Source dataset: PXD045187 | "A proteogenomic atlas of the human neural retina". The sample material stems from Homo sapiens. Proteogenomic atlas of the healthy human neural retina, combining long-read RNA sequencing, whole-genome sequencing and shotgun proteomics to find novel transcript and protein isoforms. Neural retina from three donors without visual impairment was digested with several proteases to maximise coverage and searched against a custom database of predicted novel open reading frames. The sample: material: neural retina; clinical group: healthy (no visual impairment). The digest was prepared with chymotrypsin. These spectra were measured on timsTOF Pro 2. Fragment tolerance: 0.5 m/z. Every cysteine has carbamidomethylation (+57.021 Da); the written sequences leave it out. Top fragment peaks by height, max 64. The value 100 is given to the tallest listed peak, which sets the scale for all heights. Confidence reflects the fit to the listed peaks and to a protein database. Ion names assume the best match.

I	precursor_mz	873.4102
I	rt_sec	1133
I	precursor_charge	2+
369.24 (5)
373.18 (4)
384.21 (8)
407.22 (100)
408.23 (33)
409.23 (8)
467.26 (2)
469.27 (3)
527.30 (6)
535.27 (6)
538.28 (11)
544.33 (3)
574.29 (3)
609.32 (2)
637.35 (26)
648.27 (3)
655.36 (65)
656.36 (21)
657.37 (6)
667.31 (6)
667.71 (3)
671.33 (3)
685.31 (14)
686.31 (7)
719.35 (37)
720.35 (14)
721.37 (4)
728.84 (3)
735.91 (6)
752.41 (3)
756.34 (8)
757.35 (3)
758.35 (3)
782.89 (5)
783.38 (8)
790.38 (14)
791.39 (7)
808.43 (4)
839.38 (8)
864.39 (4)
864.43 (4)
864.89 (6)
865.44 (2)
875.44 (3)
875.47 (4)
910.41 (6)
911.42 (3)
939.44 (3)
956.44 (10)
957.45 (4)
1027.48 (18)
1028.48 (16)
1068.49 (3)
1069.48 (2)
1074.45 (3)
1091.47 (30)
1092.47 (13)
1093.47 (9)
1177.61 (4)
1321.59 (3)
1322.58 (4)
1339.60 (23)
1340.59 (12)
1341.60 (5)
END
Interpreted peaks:
mz,ion
369.24,b4
407.22,y4
408.23,y4 M+1
527.30,b6
535.27,y5
637.35,b7-H2O
655.36,b7
656.36,b7 M+1
719.35,y7
720.35,y7 M+1
752.41,b8
790.38,y8
864.43,p-H2O++
939.44,b10-NH3
956.44,b10
957.45,b10 M+1
1027.48,b11
1074.45,y11-NH3
1091.47,y11
1092.47,y11 M+1
1321.59,b14-H2O
1322.58,b14-NH3
1339.60,b14
1340.59,b14 M+1
Peptide call: TVAPASQPGM(ox)APSQPGAY 0.90
Modified residues: oxidation on M10; Elemental formula: C75H116N20O26S; Calculated mass: 1744.8090 Da; Precursor error: -1.8 ppm; Explained intensity: 68%; Bond coverage: 8 of 17; Order not fixed by the main ion series: T1-P4, A5-S6, G9-M10, P12-S13, P15-Y18